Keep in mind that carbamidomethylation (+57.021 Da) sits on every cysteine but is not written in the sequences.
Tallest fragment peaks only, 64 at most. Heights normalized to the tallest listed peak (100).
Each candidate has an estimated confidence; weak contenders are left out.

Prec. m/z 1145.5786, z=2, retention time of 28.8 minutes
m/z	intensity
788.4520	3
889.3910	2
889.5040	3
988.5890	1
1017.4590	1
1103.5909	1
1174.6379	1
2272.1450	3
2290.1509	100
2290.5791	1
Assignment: VSGSTDDNLQVADVTPSSGVLTK [probable]
Molecular formula: C95H160N26O39
Calculated mass: 2289.1336 Da
Order taken from the database: V1-L9, D13-V14, P16-K23
Assignments:
788.4520  y8
889.5040  y9
1103.5909  y11
1174.6379  y12
889.3910  b9
1017.4590  b10
2290.1509  precursor

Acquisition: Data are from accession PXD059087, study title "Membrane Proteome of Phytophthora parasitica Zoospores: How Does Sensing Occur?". Taxon: Phytophthora nicotianae. The study asks which membrane proteins of Phytophthora parasitica zoospores could mediate environmental sensing, and whether they are polarized between flagella and cell body. Flagella and cell bodies were separated by vortexing, enriched for membrane proteins, gel-fractionated into bands and analysed by label-free LC-MS/MS in four biological replicates per fraction. Recorded for this sample: material: zoospore flagella membrane fraction; time: zoospore stage; medium: V8 liquid medium, then 2% water agar for 7 days, zoospores released in water; extract: membrane-enriched (Mem-PER), SDS-PAGE gel band in-gel tryptic digest. The digesting enzyme was trypsin. Spectra from timsTOF Pro.